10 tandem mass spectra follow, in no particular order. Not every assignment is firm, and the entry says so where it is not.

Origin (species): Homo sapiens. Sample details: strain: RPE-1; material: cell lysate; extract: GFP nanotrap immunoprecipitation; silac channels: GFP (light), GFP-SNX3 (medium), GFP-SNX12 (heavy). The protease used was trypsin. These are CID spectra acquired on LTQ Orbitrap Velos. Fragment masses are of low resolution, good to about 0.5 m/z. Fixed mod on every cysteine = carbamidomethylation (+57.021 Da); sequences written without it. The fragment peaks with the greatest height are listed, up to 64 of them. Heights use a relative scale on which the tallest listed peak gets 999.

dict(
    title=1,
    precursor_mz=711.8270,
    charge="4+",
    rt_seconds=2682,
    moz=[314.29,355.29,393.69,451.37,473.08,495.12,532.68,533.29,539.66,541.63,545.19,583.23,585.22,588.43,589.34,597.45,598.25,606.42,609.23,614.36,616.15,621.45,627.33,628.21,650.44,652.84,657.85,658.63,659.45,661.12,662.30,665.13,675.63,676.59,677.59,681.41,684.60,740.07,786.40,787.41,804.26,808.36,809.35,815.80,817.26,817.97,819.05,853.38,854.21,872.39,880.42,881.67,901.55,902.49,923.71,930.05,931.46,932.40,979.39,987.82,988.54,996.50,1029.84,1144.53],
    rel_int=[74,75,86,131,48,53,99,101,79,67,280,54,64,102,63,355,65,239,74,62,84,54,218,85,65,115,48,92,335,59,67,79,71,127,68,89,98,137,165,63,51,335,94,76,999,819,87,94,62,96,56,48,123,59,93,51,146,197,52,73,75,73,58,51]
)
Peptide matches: {"SHATTEPEQTEPEQR(+10.01)EPTPYPDER(+10.01)": "90%"}
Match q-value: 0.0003
Matched peaks: {"393.69": "y(6)²⁺", "588.43": "y(14)³⁺", "597.45": "b(11)-H2O²⁺", "606.42": "b(11)²⁺", "609.23": "b(6)-H2O", "627.33": "b(6)", "628.21": "b(6) 13C", "740.07": "y(18)³⁺", "786.40": "y(6)", "787.41": "y(6) 13C", "808.36": "y(13)-H2O²⁺", "817.26": "y(13)²⁺", "853.38": "b(8)", "854.21": "b(8) 13C", "932.40": "y(15)²⁺", "979.39": "b(17)²⁺", "996.50": "y(16)²⁺"}

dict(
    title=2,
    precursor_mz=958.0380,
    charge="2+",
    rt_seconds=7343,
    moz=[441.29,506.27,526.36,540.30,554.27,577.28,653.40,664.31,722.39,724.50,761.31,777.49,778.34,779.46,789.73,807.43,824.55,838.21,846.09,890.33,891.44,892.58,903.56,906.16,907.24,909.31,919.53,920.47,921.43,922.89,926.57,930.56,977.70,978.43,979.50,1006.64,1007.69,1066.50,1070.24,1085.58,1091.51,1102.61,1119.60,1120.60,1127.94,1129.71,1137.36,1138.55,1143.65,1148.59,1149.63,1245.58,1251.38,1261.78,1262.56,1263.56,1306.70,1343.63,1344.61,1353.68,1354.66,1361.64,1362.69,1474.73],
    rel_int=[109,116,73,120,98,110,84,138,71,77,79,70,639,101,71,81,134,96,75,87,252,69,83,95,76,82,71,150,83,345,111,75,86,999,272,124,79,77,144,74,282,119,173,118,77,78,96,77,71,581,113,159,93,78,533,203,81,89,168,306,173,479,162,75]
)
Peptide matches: {"VLDLIVNGISINSAYTSK(+8.01)": "99%"}
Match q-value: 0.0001
Matched peaks: {"441.29": "b(4)", "506.27": "y(4)", "526.36": "a(5)", "554.27": "b(5)", "577.28": "y(5)", "653.40": "b(6)", "664.31": "y(6)", "761.31": "y(7)-NH3", "778.34": "y(7)", "779.46": "y(7) 13C", "807.43": "b(8)-NH3", "824.55": "b(8)", "891.44": "y(8)", "892.58": "y(8) 13C", "919.53": "b(9)-H2O", "920.47": "b(9)-NH3", "921.43": "b(9)-NH3 13C", "978.43": "y(9)", "979.50": "y(9) 13C", "1006.64": "b(10)-H2O", "1091.51": "y(10)", "1119.60": "b(11)-H2O", "1148.59": "y(11)", "1149.63": "y(11) 13C", "1245.58": "y(12)-NH3", "1262.56": "y(12)", "1263.56": "y(12) 13C", "1343.63": "y(13)-H2O", "1344.61": "y(13)-NH3", "1361.64": "y(13)", "1362.69": "y(13) 13C", "1474.73": "y(14)"}

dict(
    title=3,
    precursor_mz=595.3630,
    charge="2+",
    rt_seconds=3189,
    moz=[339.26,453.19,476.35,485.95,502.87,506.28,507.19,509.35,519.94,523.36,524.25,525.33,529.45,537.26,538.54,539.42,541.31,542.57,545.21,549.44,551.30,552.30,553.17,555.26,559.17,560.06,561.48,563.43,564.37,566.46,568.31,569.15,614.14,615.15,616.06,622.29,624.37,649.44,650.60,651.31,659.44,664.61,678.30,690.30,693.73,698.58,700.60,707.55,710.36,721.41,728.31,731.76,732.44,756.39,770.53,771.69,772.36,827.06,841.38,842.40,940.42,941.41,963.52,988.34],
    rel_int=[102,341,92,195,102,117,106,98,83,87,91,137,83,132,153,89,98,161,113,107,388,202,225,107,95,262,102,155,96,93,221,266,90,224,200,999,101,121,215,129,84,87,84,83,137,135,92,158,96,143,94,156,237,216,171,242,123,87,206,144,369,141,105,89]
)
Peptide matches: {"LK(+8.01)VLEPYPSK(+8.01)": "70%", "something unlisted": "30%"}
Matched peaks: {"339.26": "y(3)", "728.31": "y(6)", "841.38": "y(7)", "842.40": "y(7) 13C", "940.42": "y(8)", "941.41": "y(8) 13C"}

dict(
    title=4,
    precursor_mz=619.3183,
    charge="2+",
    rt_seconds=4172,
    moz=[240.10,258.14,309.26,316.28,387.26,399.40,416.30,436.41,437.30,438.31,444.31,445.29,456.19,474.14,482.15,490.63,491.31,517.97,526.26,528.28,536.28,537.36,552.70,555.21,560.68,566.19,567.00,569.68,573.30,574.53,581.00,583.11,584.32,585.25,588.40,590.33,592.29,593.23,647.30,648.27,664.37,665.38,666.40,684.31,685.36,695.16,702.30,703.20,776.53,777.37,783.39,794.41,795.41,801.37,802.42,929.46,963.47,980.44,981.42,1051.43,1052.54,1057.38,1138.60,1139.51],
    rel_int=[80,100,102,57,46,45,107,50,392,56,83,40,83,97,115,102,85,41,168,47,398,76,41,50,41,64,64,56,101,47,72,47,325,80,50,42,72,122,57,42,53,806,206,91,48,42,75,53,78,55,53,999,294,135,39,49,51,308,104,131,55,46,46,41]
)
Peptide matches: {"VSAWEEVQQR(+6.02)": "99%"}
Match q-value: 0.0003
Matched peaks: {"240.10": "b(3)-H2O", "258.14": "b(3)", "309.26": "y(2)", "416.30": "a(4)", "437.30": "y(3)", "438.31": "y(3) 13C", "444.31": "b(4)", "490.63": "y(7)²⁺", "526.26": "y(8)²⁺", "536.28": "y(4)", "537.36": "y(4) 13C", "555.21": "b(5)-H2O", "573.30": "b(5)", "647.30": "y(5)-H2O", "665.38": "y(5)", "666.40": "y(5) 13C", "684.31": "b(6)-H2O", "685.36": "b(6)-H2O 13C", "702.30": "b(6)", "783.39": "b(7)-H2O", "794.41": "y(6)", "795.41": "y(6) 13C", "801.37": "b(7)", "802.42": "b(7) 13C", "929.46": "b(8)", "963.47": "y(7)-NH3", "980.44": "y(7)", "981.42": "y(7) 13C", "1051.43": "y(8)", "1052.54": "y(8) 13C", "1057.38": "b(9)", "1138.60": "y(9)", "1139.51": "y(9) 13C"}

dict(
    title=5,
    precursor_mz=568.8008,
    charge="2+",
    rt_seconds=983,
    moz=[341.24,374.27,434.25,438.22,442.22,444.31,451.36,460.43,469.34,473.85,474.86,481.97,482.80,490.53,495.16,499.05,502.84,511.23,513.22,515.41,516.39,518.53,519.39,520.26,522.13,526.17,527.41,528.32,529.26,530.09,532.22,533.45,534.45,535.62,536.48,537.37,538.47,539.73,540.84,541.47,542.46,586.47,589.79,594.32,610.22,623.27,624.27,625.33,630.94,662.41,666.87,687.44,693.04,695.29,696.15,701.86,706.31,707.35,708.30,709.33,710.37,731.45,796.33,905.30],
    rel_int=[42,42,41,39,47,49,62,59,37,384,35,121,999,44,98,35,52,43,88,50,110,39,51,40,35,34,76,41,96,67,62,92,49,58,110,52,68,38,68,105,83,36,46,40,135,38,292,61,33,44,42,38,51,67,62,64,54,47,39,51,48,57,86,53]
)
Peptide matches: {"ATPATAPGTSPR(+10.01)": "99%"}
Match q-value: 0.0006
Matched peaks: {"442.22": "b(5)", "473.85": "y(10)-H2O²⁺", "482.80": "y(10)²⁺", "495.16": "b(6)-H2O", "513.22": "b(6)", "533.45": "y(11)²⁺", "610.22": "b(7)", "624.27": "y(6)", "625.33": "y(6) 13C", "695.29": "y(7)", "796.33": "y(8)"}

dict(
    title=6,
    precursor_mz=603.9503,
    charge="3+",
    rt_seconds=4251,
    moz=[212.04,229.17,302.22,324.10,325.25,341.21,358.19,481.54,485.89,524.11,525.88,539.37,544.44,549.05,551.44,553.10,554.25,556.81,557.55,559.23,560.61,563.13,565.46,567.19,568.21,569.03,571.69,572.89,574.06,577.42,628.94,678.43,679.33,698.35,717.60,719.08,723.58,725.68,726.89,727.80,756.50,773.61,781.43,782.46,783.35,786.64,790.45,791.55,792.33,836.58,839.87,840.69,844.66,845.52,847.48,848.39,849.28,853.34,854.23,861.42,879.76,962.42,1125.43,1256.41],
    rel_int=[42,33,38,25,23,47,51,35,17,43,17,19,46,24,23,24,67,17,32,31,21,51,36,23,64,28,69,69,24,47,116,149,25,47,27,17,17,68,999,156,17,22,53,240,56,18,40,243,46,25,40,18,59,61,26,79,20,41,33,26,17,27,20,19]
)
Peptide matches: {"NNEPVMYTYDEYK(+8.01)K(+8.01)": "99%"}
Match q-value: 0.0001
Matched peaks: {"212.04": "b(2)-NH3", "229.17": "b(2)", "358.19": "b(3)", "554.25": "b(5)", "628.94": "y(9)²⁺", "678.43": "y(10)²⁺", "698.35": "y(5)", "726.89": "y(11)²⁺", "782.46": "y(12)-H2O²⁺", "791.55": "y(12)²⁺", "861.42": "y(6)", "962.42": "y(7)"}

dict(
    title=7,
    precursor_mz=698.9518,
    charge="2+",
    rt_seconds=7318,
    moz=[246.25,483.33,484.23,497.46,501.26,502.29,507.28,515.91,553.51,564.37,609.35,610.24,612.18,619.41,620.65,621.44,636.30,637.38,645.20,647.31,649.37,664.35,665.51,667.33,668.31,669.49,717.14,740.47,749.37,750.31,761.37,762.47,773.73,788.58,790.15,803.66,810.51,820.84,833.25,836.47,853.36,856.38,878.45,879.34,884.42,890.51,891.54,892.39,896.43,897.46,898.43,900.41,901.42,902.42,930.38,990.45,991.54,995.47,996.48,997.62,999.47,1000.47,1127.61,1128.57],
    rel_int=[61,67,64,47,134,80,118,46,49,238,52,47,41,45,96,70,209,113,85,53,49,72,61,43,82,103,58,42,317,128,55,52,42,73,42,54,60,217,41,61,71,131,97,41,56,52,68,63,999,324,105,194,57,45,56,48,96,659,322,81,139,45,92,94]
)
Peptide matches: {"GVLK(+4.03)VFLENVIR(+6.02)": "99%"}
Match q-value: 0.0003
Matched peaks: {"483.33": "b(5)-H2O", "501.26": "b(5)", "507.28": "y(4)", "564.37": "y(9)²⁺", "636.30": "y(5)", "637.38": "y(5) 13C", "749.37": "y(6)", "750.31": "y(6) 13C", "761.37": "b(7)", "878.45": "y(7)-H2O", "890.51": "b(8)", "896.43": "y(7)", "897.46": "y(7) 13C", "995.47": "y(8)", "996.48": "y(8) 13C", "1127.61": "y(9)"}

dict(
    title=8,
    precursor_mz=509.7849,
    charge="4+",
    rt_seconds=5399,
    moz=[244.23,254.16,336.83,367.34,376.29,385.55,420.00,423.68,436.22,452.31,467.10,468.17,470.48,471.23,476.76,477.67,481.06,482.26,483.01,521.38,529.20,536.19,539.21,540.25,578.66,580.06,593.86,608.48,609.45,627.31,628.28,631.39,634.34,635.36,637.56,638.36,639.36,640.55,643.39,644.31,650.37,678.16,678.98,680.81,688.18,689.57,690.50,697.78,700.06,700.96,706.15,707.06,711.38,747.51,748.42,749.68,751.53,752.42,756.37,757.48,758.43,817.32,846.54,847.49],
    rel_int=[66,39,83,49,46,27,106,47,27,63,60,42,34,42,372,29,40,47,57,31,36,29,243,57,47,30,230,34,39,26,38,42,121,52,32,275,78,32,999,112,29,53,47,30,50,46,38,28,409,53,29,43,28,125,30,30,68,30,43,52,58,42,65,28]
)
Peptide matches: {"GGPEK(+8.01)HEVTGWVLVSPLSK(+8.01)": "90%"}
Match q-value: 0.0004
Matched peaks: {"452.31": "y(4)", "539.21": "y(5)", "540.25": "y(5) 13C", "593.86": "b(11)²⁺", "634.34": "b(12)-H2O²⁺", "638.36": "y(6)", "639.36": "y(6) 13C", "643.39": "b(12)²⁺", "700.06": "b(13)²⁺", "751.53": "y(7)", "752.42": "y(7) 13C"}

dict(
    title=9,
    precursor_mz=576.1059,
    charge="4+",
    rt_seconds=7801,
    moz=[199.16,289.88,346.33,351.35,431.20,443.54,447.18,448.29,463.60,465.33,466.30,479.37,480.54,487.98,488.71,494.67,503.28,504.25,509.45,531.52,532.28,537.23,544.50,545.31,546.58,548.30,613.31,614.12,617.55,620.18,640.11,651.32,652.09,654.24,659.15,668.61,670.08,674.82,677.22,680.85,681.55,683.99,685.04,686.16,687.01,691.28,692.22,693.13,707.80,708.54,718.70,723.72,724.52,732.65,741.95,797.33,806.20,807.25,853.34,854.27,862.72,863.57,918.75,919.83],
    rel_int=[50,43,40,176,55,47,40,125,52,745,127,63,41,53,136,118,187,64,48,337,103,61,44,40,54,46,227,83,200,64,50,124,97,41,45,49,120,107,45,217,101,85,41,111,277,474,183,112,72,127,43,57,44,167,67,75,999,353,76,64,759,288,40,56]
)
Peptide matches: {"LISIHIK(+4.03)VDPLFTELLNGIR(+6.02)": "99%"}
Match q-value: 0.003
Matched peaks: {"199.16": "a(2)", "351.35": "y(3)", "448.29": "y(4)-NH3", "465.33": "y(4)", "466.30": "y(4) 13C", "613.31": "b(16)³⁺", "617.55": "b(11)²⁺", "640.11": "y(11)²⁺", "651.32": "b(17)³⁺", "691.28": "b(12)²⁺ or y(6)", "732.65": "b(13)-H2O²⁺", "806.20": "b(14)²⁺", "862.72": "b(15)²⁺"}

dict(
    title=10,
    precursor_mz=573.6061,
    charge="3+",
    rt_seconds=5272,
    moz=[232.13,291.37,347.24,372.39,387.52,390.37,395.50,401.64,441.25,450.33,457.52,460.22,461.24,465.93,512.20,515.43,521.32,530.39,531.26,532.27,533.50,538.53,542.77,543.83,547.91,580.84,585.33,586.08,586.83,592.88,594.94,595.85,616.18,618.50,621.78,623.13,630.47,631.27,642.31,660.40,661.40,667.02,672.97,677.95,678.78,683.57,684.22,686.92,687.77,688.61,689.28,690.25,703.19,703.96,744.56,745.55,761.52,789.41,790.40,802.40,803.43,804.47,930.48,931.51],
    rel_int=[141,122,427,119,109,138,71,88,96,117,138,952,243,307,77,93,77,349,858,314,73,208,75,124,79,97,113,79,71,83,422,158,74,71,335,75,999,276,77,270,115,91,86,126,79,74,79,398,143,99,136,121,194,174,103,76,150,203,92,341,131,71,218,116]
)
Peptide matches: unidentified